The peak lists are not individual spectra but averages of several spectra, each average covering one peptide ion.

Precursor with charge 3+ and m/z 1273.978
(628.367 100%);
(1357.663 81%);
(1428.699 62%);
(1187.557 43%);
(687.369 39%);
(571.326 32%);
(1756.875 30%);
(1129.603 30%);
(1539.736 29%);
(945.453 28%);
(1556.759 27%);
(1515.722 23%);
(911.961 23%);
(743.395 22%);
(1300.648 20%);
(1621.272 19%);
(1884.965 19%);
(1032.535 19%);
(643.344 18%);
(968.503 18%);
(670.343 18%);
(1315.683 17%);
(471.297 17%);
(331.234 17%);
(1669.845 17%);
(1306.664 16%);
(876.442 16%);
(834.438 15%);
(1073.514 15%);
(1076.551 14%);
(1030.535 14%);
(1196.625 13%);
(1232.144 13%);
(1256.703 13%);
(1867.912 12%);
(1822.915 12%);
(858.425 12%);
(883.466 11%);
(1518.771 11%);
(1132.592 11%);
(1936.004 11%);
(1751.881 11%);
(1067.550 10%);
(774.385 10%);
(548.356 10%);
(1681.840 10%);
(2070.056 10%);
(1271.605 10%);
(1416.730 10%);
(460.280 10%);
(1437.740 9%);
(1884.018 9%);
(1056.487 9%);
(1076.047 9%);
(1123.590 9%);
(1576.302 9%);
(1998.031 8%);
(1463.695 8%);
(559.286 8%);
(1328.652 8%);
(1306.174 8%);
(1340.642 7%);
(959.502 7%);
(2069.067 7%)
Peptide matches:
  AKKQDPSGAFVWTTYAALQSLQAGLNQSDDPAEIAK, probability 0.99
Modified residues: none
Elemental formula: C169H263N45O56
Share of listed intensity explained: 74%
Backbone bonds with an ion: 23 of 35
Taxon: Escherichia coli
Ions assigned: 331.234 y3+, 460.280 y4+, 559.286 internal PSGAFV, 571.326 b5+, 628.367 y6+, 743.395 y7+, 858.425 y8+, 876.442 b16++, 883.466 b9+, 911.961 b17++, 945.453 y9+, 959.502 b18-H2O++, 968.503 b18++, 1030.535 b10+, 1032.535 b19++, 1056.487 y10-NH3+, 1073.514 y10+, 1076.047 b20++, 1076.551 b20++ isotope, 1123.590 b21-H2O++, 1129.603 b11+, 1132.592 b21++, 1187.557 y11+, 1196.625 b22++, 1232.144 b23++, 1300.648 y12+, 1315.683 b12+, 1340.642 y13-NH3+, 1357.663 y13+, 1416.730 b13+, 1428.699 y14+, 1539.736 y15-NH3+, 1556.759 y15+, 1669.845 y16+, 1751.881 b16+, 1756.875 y17+, 1822.915 b17+, 1867.912 y18-NH3+, 1936.004 b18+, 1998.031 y19+, 2069.067 y20+, 2070.056 y20+ isotope

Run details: Derived from Escherichia coli. Fragment ions were generated by HCD.